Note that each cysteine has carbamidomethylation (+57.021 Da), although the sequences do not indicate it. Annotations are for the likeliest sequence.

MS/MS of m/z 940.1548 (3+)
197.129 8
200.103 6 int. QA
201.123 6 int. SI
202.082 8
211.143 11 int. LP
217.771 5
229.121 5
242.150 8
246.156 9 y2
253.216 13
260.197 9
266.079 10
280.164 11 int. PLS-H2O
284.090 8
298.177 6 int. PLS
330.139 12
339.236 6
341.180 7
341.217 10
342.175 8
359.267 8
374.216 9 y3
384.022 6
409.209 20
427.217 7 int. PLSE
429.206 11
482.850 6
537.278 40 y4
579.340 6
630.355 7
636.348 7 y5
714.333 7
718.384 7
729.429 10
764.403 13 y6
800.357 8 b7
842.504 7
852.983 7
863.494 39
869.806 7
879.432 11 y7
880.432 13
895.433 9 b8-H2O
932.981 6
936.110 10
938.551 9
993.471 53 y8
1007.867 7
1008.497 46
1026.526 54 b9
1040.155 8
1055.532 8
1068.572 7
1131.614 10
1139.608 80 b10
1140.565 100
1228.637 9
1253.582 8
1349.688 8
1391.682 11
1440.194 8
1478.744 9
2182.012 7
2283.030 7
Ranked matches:
- DAFLEHSIILPLSELFNDQVYQAR [probable, 90%]
Molecular formula: C129H196N32O39
Calculated monoisotopic mass: 2817.4337 Da
Error: +3.1 ppm
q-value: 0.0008
From protein: Radial spoke head 14 homolog (NEMVEDRAFT_v1g161307, A7RPM5)
Residues: 102-125
Species: Nematostella vectensis
Precursor neutral mass: 2817.443 Da

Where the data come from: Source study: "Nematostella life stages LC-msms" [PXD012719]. The sample is from Nematostella vectensis. The peptides come from proteins digested with trypsin. Data were collected on Q Exactive. Multiply charged fragments may be listed at their singly charged m/z, since the data were charge-deconvoluted.